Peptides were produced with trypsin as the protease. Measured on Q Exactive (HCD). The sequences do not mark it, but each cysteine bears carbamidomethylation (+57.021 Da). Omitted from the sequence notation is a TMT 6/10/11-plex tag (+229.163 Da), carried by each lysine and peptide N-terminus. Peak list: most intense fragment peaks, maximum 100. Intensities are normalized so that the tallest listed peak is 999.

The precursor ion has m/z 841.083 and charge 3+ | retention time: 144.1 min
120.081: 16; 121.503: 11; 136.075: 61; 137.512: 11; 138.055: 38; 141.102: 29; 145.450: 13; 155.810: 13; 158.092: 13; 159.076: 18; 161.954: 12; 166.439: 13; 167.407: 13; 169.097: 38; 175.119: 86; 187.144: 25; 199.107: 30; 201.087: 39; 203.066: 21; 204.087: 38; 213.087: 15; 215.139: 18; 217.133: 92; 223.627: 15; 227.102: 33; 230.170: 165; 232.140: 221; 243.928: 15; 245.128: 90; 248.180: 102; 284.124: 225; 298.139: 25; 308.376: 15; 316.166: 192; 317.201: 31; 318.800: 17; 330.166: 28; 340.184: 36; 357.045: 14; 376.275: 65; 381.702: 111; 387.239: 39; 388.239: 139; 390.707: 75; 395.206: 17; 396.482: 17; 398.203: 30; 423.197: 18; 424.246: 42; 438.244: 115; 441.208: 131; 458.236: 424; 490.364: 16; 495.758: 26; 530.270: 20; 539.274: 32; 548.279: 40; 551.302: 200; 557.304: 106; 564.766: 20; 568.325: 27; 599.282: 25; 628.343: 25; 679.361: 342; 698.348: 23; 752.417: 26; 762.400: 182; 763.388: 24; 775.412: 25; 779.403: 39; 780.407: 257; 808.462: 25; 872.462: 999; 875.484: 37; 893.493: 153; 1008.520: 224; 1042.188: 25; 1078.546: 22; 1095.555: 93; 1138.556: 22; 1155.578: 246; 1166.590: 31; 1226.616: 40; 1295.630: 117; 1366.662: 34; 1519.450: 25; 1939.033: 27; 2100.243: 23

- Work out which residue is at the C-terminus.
  R, arginine.

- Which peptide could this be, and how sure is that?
  1. SAYQTIDSAEAPADPFAVPEGR, probability 0.99

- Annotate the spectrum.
  872.462 is y8; 458.236 is y4; 679.361 is b4; 780.407 is b5; 1155.578 is y11; 284.124 is internal PAD; 1008.520 is b7; 232.140 is y2; 551.302 is b3; 316.166 is internal PFA; 762.400 is b5-H2O; 230.170 is tag ion; 893.493 is b6; 388.239 is b2; 441.208 is y4-NH3; 1295.630 is b10; 557.304 is y5; 1095.555 is b8; 217.133 is internal PF-CO; 245.128 is internal PF; 175.119 is y1; 136.075 is Imm-Y; 1226.616 is y12; 201.087 is internal AE; 169.097 is internal AP; 875.484 is b6-H2O; 1366.662 is b11; 227.102 is internal PE; 1166.590 is b9; 317.201 is b1; 199.107 is internal PE-CO; 141.102 is internal AP-CO; 330.166 is internal TID; 752.417 is a5; 775.412 is y7; 628.343 is y6; 187.144 is internal TI-CO; 298.139 is internal EAP; 599.282 is internal PADPFA; 763.388 is b5-NH3; 1138.556 is y11-NH3; 203.066 is internal DS; 215.139 is internal TI; 159.076 is internal SA; 120.081 is Imm-F; 213.087 is internal DP; 158.092 is y1-NH3

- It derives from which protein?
  Type-1 angiotensin II receptor-associated protein (AGTRAP, Q6RW13), residues 131 to 152.

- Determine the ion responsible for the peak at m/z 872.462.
  mz=872.462; ion=y8; description=the last 8 residues (PFAVPEGR), charge 1+

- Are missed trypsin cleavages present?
  The peptide contains none.

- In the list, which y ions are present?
  y1, y2, y4, y5, y6, y7, y8, y11 and y12.